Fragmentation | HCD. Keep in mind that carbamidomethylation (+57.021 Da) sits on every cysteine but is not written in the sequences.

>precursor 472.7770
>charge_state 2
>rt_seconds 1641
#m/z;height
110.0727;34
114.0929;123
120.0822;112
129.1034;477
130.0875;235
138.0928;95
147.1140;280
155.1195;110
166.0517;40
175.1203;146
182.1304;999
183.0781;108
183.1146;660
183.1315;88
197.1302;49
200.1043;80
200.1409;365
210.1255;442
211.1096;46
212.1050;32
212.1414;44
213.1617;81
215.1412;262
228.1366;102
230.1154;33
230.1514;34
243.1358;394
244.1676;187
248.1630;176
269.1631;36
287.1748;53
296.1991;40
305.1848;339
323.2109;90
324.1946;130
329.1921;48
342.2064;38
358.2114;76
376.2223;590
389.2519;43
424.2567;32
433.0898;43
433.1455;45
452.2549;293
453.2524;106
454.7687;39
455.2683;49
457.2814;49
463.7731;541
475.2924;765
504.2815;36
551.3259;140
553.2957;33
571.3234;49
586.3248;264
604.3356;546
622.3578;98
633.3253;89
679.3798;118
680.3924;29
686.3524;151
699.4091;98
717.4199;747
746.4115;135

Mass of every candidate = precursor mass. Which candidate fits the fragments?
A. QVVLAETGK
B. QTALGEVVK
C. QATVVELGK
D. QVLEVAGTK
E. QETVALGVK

Which one? D, QVLEVAGTK. Matched b and y ions stand at 4 for A, 2 for B, 2 for C, 8 for D and 2 for E.

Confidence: 0.99
Fragment assignments:
129.1034 → y1-H2O
130.0875 → y1-NH3
147.1140 → y1
200.1409 → a2
210.1255 → b2-H2O
211.1096 → b2-NH3
212.1050 → int. AGT-H2O
213.1617 → int. VL
215.1412 → int. LE-CO
228.1366 → b2
230.1154 → int. AGT
230.1514 → y2-H2O
243.1358 → int. LE
248.1630 → y2
287.1748 → y3-H2O
305.1848 → y3
323.2109 → b3-H2O
324.1946 → b3-NH3
342.2064 → int. VLE
358.2114 → y4-H2O
376.2223 → y4
452.2549 → b4-H2O
457.2814 → y5-H2O
463.7731 → precursor-H2O 2+
475.2924 → y5
551.3259 → b5-H2O
586.3248 → y6-H2O
604.3356 → y6
622.3578 → b6-H2O
679.3798 → b7-H2O
699.4091 → y7-H2O
717.4199 → y7